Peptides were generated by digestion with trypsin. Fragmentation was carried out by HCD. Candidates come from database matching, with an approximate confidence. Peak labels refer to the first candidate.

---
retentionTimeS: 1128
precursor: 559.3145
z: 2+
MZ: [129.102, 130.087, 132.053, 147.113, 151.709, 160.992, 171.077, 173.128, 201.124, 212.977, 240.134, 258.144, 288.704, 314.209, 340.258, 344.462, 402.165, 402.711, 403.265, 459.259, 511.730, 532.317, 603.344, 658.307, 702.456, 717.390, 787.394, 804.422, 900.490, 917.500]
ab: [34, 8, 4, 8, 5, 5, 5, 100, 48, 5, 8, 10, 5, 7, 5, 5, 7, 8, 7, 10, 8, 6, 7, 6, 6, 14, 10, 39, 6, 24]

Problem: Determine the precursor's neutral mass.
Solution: 1116.614 Da, calculated as (m/z − 1.00728) × 2.

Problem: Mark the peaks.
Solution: {"a2": 173.128, "b2": 201.124, "y7": 804.422, "y1-H2O": 129.102, "y8": 917.500, "y6": 717.390, "y2-NH3": 258.144, "y7-NH3": 787.394, "y8(2+)": 459.259, "y7(2+)": 402.711, "y1-NH3": 130.087, "y1": 147.113, "y3": 403.265, "internal SNAE": 402.165, "b3": 314.209, "y5": 603.344, "y8-NH3": 900.490, "y4": 532.317}

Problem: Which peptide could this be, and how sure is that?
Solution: SLLSNAEKQK
Confidence in the match: firm, 99%
Next best: none